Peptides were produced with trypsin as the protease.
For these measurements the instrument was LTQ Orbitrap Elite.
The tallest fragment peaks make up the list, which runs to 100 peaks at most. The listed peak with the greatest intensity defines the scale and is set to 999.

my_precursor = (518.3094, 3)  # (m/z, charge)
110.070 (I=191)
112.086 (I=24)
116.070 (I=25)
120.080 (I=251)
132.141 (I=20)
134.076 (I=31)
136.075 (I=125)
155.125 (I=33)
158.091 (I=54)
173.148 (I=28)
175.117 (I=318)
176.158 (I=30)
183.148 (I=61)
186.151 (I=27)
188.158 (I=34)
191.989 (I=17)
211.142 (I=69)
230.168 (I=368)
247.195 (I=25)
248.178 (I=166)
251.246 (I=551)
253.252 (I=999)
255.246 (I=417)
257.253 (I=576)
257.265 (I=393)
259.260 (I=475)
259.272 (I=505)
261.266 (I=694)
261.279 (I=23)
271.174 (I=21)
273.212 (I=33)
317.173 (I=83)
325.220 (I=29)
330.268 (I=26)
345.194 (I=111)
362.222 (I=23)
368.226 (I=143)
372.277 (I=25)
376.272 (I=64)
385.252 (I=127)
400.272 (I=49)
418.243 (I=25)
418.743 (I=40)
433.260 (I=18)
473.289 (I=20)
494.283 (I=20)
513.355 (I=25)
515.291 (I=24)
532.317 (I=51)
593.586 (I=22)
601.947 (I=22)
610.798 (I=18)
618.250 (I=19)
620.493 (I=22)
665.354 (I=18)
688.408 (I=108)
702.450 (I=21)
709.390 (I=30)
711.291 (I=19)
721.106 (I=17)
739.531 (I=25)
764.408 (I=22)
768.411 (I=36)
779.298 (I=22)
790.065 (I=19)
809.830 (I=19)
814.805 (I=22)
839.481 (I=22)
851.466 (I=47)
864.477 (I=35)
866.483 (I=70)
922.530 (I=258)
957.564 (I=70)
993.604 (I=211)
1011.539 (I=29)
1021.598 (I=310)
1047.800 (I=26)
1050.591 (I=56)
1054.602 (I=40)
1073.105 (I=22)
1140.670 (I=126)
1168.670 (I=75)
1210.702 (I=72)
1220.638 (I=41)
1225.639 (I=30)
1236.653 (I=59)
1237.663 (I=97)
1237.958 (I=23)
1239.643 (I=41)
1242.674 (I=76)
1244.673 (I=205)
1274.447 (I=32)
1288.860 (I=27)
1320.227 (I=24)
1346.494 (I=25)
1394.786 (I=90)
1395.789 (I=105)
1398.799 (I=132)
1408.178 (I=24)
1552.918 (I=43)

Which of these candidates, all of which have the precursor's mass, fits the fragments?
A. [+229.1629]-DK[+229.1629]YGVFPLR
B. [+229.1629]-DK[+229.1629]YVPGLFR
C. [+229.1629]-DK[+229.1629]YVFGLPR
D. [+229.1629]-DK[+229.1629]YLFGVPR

The answer is [+229.1629]-DK[+229.1629]YGVFPLR, option A. The b and y ions that match come to 11 for A, 6 for B, 8 for C and 6 for D.

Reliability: 99%
Peak labels: {"175.117": "y1", "385.252": "y3", "532.317": "y4", "688.408": "y6", "851.466": "y7", "345.194": "b1", "702.450": "b2", "433.260": "b3++", "922.530": "b4", "1021.598": "b5", "1168.670": "b6", "158.091": "y1-NH3", "271.174": "y2-NH3", "368.226": "y3-NH3", "515.291": "y4-NH3", "993.604": "a5", "1140.670": "a6", "1552.918": "precursor", "112.086": "imm. R-NH3", "120.080": "imm. F", "136.075": "imm. Y", "230.168": "intact tag"}